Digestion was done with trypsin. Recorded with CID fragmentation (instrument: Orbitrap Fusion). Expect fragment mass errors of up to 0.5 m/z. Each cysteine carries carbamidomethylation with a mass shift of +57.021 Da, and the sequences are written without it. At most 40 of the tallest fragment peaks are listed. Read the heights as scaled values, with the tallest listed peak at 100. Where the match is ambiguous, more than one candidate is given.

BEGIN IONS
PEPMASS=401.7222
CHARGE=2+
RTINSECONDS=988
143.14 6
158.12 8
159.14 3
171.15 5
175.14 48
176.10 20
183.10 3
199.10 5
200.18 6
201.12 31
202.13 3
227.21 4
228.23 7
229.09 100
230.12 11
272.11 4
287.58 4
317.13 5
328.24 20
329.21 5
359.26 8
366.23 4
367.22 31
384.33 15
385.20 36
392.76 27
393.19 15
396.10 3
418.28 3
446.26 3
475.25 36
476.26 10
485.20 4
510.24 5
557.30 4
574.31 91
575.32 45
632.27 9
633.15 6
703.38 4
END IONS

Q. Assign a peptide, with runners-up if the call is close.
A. VEVGTAAR
Probability correct: 0.99
Lower-ranked matches: n/a

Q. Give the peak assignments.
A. 175.14 -> y1; 317.13 -> y3; 418.28 -> y4; 475.25 -> y5; 574.31 -> y6; 703.38 -> y7; 229.09 -> b2; 328.24 -> b3; 385.20 -> b4; 158.12 -> y1-NH3; 228.23 -> y2-H2O; 367.22 -> b4-H2O; 201.12 -> a2; 392.76 -> parent-H2O++; 476.26 -> y5 iso1; 575.32 -> y6 iso1

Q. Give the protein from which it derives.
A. DnaJ homologue subfamily C GRV2/DNAJC13 N-terminal domain-containing protein (AB1Y20_002168, A0AB34J864), residues 148 to 155.